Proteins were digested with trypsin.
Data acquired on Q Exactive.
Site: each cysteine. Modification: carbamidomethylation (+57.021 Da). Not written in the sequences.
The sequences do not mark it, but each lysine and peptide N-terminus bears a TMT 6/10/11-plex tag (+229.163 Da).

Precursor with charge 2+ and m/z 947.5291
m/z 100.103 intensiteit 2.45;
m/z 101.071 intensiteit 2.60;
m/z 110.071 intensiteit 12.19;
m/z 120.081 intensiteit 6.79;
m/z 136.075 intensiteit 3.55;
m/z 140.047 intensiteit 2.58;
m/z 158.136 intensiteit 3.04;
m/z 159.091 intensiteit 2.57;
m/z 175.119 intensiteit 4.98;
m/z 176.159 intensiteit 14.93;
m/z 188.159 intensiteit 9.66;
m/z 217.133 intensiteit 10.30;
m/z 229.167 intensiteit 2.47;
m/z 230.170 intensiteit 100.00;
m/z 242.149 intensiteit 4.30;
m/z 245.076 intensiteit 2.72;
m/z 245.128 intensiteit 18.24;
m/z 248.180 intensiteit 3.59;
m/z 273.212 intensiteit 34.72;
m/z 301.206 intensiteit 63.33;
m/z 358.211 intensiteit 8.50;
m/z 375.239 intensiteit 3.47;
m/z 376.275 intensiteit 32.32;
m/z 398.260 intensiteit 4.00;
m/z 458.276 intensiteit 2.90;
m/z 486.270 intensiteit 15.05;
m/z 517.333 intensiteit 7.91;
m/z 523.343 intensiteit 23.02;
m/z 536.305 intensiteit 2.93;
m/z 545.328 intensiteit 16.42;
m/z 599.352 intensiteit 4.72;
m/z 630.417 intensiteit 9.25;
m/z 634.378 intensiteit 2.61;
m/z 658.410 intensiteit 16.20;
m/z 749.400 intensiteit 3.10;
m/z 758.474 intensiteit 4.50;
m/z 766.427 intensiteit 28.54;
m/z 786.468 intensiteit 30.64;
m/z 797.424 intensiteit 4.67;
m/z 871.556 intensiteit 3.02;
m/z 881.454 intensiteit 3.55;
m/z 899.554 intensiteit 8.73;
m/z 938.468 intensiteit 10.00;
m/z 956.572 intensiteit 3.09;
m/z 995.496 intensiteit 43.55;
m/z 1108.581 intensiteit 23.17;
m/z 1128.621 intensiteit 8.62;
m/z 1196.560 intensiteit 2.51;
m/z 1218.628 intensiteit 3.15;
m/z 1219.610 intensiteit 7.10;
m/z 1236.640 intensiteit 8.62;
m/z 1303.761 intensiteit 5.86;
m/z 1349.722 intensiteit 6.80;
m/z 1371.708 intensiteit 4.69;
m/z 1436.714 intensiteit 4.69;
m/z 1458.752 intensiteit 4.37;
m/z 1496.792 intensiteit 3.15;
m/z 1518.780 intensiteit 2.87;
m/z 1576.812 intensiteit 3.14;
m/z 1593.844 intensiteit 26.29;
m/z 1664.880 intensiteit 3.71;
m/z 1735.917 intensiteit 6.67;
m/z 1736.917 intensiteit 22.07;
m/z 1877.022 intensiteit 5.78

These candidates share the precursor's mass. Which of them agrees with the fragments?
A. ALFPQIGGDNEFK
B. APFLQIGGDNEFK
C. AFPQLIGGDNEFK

B, sequence APFLQIGGDNEFK.

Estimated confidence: almost certain, 99%
Matched peaks: y1 376.28 | y2 523.34 | y4 766.43 | y5 881.45 | y6 938.47 | y7 995.50 | y8 1108.58 | y9 1236.64 | y10 1349.72 | y11 1496.79 | y12 1593.84 | y12++ 797.42 | b1 301.21 | b2 398.26 | b3 545.33 | b4 658.41 | b5 786.47 | b6 899.55 | b7 956.57 | b9 1128.62 | b11 1371.71 | b12 1518.78 | y3-H2O 634.38 | y4-NH3 749.40 | y9-H2O 1218.63 | y9-NH3 1219.61 | y12-NH3 1576.81 | a1 273.21 | a3 517.33 | a4 630.42 | a5 758.47 | a6 871.56 | PF-CO internal 217.13 | LQ internal 242.15 | PF internal 245.13 | PFL internal 358.21 | PFLQ internal 486.27 | PFLQI internal 599.35 | immonium Q 101.07 | immonium F 120.08 | tag ion 230.17